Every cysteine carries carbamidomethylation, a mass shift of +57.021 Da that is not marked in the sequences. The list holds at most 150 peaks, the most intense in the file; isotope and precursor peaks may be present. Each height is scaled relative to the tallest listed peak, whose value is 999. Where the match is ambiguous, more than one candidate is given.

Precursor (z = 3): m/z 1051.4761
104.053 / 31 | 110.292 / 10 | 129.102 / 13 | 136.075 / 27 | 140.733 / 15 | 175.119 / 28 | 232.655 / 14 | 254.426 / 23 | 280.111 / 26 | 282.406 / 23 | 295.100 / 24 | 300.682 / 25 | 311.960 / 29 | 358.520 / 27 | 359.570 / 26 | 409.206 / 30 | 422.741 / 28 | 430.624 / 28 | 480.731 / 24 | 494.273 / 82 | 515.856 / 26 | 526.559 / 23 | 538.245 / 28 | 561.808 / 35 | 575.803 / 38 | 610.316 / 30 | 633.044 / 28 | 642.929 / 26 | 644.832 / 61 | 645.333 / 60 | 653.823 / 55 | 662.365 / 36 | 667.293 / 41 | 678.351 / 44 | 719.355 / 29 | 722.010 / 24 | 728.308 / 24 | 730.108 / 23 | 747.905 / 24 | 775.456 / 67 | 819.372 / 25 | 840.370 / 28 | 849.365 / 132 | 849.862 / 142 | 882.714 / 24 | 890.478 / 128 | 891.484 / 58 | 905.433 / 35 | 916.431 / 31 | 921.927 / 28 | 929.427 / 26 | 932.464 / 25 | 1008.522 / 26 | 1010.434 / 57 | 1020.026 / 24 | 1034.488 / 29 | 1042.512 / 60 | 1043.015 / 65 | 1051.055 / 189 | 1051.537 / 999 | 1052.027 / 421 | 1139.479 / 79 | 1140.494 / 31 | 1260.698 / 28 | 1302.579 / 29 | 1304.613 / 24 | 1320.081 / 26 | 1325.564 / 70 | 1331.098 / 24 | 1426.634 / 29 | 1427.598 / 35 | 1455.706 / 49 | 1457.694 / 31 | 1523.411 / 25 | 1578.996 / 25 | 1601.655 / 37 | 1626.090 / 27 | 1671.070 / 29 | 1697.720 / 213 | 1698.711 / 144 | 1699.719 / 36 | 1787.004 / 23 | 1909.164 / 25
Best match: CFKILLDPYSSMPSSTWEDEVEEFDK
Confidence: very high, 99%
Modified residues: only the fixed ones | Precursor error: +0.7 ppm | Intensity explained: 36% | Cleavages seen: 13 of 25 | Observed mass: 3151.406 Da
Assigned peaks: imm M (104.053), y1-H2O (129.102), imm Y (136.075), a2 (280.111), y3 (409.206), b8 2+ (494.273), y4 (538.245), b9 2+ (575.803), b10-H2O 2+ (610.316), b11-H2O 2+ (653.823), b5 (662.365), y5 (667.293), b12-H2O 2+ (719.355), b6 (775.456), y14-H2O 2+ (840.370), y14 2+ (849.365), y14 2+ 13C (849.862), b7 (890.478), b7 13C (891.484), b16-H2O 2+ (905.433), y8 (1010.434), y9 (1139.479), y22 2+ (1302.579), y10 (1325.564), b12 (1455.706), y14 (1697.720), y14 13C (1698.711), y14 13C2 (1699.719)

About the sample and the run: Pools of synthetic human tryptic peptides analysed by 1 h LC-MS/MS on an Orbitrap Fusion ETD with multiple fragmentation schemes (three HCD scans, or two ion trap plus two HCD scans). The technique used to fragment the peptides was HCD. These are synthetic peptides, not a digest.